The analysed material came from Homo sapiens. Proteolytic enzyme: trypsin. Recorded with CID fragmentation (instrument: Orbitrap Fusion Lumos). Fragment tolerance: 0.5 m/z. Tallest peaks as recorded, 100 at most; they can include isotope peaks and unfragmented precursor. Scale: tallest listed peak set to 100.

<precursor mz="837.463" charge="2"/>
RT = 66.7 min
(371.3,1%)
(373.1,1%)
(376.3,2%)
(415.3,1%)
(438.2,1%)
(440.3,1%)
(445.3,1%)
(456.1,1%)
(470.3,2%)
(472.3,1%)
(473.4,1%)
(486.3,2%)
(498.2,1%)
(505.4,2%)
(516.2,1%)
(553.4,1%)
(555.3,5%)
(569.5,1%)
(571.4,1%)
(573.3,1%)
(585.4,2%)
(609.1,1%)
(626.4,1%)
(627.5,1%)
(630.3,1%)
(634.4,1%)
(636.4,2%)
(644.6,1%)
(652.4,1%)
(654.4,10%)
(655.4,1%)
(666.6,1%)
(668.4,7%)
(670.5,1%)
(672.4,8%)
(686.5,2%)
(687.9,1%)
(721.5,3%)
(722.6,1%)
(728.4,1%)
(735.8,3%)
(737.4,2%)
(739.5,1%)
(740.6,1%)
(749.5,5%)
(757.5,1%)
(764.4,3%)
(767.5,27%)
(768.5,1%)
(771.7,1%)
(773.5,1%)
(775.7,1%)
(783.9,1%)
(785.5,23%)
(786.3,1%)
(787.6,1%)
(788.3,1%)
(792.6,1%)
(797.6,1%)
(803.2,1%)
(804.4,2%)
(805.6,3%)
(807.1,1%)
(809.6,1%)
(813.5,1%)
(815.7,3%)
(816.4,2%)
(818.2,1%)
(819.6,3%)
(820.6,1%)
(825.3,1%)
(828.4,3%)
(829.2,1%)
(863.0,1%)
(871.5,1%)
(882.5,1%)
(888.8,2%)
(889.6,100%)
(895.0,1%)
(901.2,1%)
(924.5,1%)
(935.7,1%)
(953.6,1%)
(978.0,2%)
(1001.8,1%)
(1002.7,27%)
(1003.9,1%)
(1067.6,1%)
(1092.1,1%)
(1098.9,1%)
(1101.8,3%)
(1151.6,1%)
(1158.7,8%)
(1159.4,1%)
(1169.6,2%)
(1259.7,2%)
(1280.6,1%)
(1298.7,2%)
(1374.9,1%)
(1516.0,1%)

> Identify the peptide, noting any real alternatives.
* VTVDTGVIPASEEK[+229.1629] | 99%

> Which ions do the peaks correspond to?
555.3: b6-H2O; 654.4: b7-H2O; 655.4: b7-H2O M+1; 672.4: b7; 721.5: y4; 722.6: y4 M+1; 737.4: y12^2+; 767.5: b8-H2O; 768.5: b8-H2O M+1; 785.5: b8; 828.4: precursor-H2O^2+; 889.6: y6; 1002.7: y7; 1101.8: y8; 1158.7: y9

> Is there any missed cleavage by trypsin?
Missed sites: 0.

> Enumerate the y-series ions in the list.
y4, y6, y7, y8, y9 and y12.